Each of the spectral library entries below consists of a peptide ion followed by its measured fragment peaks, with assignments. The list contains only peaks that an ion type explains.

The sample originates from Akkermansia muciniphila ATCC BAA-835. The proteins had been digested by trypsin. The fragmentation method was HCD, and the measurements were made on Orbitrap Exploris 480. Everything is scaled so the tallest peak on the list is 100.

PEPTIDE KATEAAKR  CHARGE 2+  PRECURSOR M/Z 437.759
101.11,6[a1]  158.09,1[y1-NH3]  173.09,1[internal AT]  175.12,15[y1]  182.13,4[b2-H2O]  183.11,8[b2-NH3]  200.14,11[b2]  203.10,1[internal TE-CO]  231.10,1[internal TE]  301.19,2[b3]
302.13,1[internal ATE]  303.21,1[y2]  329.19,2[y6-H2O++]  338.19,8[y6++]  364.71,3[y7-H2O++]  373.71,7[y7++]  374.25,4[y3]  412.22,2[b4-H2O]  428.26,1[y4-NH3]  428.75,24[parent-H2O++]
429.25,47[parent-NH3++]  445.29,21[y4]  483.25,1[b5-H2O]  501.26,2[b5]  572.30,3[b6]  574.33,19[y5]  657.37,4[y6-H2O]  658.36,3[y6-NH3]  675.38,93[y6]  700.40,3[b7]
728.40,8[y7-H2O]  729.40,6[y7-NH3]  746.42,100[y7]
Probability correct: 99%

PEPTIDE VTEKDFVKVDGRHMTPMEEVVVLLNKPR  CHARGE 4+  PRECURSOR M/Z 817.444
120.08,13[immonium F]  173.13,11[a2]  201.12,11[b2]  272.17,21[y2]  370.74,17[y6++]  400.27,12[y3]  420.28,23[y7++]  469.81,19[y8++]  514.31,63[y4]  573.29,11[b5]
627.40,92[y5]  701.01,17[b18+++]  702.72,21[y18+++]  740.48,92[y6]  744.03,89[b19+++]  777.05,49[b20+++]  777.38,83[b20+++ isotope]  813.19,27[parent-NH3++++]  813.43,35[parent-NH3++++ isotope]  839.55,100[y7]
872.45,23[b15++]  937.17,11[y24+++]  937.50,24[y24+++ isotope]  938.62,55[y8]  1051.01,12[b18++]  1051.52,18[b18++ isotope]  1115.55,60[b19++]  1151.61,26[y20-H2O++]  1161.62,18[b10]  1165.07,39[b20++]
1165.57,72[b20++ isotope]  1214.61,34[b21++]  1264.13,15[b22++]
Probability correct: 99%

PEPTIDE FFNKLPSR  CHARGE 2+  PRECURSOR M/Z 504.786
120.08,84[immonium F]  129.11,3[immonium R]  175.12,13[y1]  243.15,15[internal NK]  262.12,4[internal FN]  262.15,3[y2]  267.15,66[a2]  295.14,19[b2]  300.70,4[y5++]  342.18,7[y3-NH3]
349.20,4[y6-NH3++]  356.23,6[internal NKL]  357.72,23[y6++]  359.20,73[y3]  409.19,7[b3]  422.74,7[y7-NH3++]  431.25,32[y7++]  472.29,66[y4]  495.78,3[parent-H2O++]  496.27,17[parent-NH3++]
520.25,4[b4-NH3]  537.28,4[b4]  600.38,44[y5]  632.35,5[b5-H2O]  633.35,6[b5-NH3]  650.37,12[b5]  697.40,13[y6-NH3]  714.43,100[y6]  861.50,14[y7]
Probability correct: 99%

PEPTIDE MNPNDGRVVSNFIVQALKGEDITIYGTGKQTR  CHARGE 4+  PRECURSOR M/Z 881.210
104.05,34[immonium M]  120.08,27[immonium F]  136.08,40[immonium Y]  229.06,11[b2-NH3]  246.09,33[b2]  374.21,19[y7++]  455.74,45[y8++]  512.28,14[y9++]  589.34,22[y5]  592.78,11[b11++]
666.31,33[b12++]  690.39,21[y6]  693.38,11[y19+++]  722.85,13[b13++]  747.41,97[y7]  769.90,32[y14++]  819.94,27[y30++++]  820.19,44[y30++++ isotope]  820.44,35[y30++++ 2nd isotope]  833.94,29[y15++]
876.71,11[parent-H2O++++]  876.96,35[parent-NH3++++]  877.21,37[parent-NH3++++ isotope]  890.48,27[y16++]  910.47,100[y8]  926.00,31[y17++]  981.52,17[y18-NH3++]  983.48,11[b9]  990.04,31[y18++]  1023.56,22[y9]
1039.57,41[y19++]  1092.92,47[y30+++]  1124.60,18[y10]  1143.08,26[b21++]  1199.62,16[b22++]  1241.14,26[b23-H2O++]  1250.14,21[b23++]
Probability correct: 99%